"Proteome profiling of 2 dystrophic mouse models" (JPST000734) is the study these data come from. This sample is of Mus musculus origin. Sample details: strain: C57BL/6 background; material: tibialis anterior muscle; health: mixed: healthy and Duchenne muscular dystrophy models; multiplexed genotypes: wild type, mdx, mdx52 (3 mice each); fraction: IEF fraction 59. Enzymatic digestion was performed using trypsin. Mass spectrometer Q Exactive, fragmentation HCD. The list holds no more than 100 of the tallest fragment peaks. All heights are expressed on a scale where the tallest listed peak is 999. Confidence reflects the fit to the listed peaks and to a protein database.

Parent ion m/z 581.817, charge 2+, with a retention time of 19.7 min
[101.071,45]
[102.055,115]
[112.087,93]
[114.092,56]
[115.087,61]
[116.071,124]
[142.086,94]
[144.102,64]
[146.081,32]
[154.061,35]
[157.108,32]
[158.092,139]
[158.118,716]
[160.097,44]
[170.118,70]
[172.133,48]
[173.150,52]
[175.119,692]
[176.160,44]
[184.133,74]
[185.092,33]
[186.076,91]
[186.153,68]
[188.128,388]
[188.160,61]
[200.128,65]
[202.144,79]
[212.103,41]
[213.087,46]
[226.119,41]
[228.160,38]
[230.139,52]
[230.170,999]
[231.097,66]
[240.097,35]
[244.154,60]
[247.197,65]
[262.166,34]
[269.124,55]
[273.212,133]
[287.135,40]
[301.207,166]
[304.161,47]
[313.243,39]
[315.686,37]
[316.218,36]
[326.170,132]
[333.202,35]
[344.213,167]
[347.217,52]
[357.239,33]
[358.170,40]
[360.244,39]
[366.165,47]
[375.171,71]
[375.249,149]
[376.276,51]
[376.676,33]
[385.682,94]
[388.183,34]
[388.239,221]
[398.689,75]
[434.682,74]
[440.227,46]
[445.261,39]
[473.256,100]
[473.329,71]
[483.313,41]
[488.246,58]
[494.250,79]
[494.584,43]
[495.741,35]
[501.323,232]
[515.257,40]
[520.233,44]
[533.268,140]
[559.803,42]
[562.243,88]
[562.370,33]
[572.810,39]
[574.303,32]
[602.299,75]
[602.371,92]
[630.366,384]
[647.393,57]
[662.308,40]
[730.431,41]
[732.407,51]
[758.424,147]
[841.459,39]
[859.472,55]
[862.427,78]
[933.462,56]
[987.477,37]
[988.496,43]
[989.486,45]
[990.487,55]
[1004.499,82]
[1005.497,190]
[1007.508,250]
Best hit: (tmt)-ASLEQTER
ID confidence: near certain, 99%
Elemental formula: C45[13C]4H84N13[15N]O18 | Matched intensity: 43% | Observed mass: 1161.619 Da | Residues the ladder does not order: none
Peak assignments: y1 (175.119), y2 (304.161), y4 (533.268), y5 (662.308), y7 (862.427), b1 (301.207), b2 (388.239), b3 (501.323), b4 (630.366), b5 (758.424), b6 (859.472), y1-H2O (157.108), y1-NH3 (158.092), y2-NH3 (287.135), y3-NH3 (388.183), y4-H2O (515.257), b3-H2O (483.313), b6-H2O (841.459), a1 (273.212), a2 (360.244), a3 (473.329), a4 (602.371), a5 (730.431), precursor-H2O++ (572.810), imm. Q (101.071), imm. E (102.055), imm. R-NH3 (112.087), whole tag (230.170)